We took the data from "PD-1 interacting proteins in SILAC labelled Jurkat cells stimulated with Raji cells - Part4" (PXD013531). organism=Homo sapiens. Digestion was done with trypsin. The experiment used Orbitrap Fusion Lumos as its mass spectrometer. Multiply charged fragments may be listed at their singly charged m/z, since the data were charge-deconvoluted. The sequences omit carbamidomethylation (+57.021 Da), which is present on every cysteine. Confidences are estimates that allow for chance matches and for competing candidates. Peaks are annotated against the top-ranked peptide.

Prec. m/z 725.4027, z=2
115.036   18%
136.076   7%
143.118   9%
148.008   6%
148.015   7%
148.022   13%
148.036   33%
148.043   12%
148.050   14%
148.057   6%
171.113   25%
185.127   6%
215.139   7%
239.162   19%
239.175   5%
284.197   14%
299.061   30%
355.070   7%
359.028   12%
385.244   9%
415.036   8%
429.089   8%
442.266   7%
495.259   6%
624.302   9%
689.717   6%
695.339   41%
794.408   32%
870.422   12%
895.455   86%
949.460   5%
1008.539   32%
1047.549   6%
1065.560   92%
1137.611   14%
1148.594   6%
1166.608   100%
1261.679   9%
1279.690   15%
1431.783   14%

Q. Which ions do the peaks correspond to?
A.
ion	m/z
immonium Y	136.076
a2	143.118
b2	171.113
y1	185.127
int(LT)	215.139
b3	284.197
b4	385.244
b5	442.266
y3	495.259
y4	624.302
y5	695.339
y6	794.408
y7	895.455
y8	1008.539
y9-H2O	1047.549
y9	1065.560
y10-H2O	1148.594
y10	1166.608
y11-H2O	1261.679
y11	1279.690

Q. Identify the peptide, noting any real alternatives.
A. VALTGLTVAEYFR(+10) (near certain)

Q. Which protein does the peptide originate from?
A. ATP synthase F(1) complex subunit beta, mitochondrial (ATP5F1B, P06576), residues 282 to 294.

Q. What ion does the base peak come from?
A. The peak at m/z 1166.608 comes from y10, that is, the last 10 residues (TGLTVAEYFR), charge 1+.

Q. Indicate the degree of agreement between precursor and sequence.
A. Against the calculated m/z of 725.4024, the error is +0.4 ppm.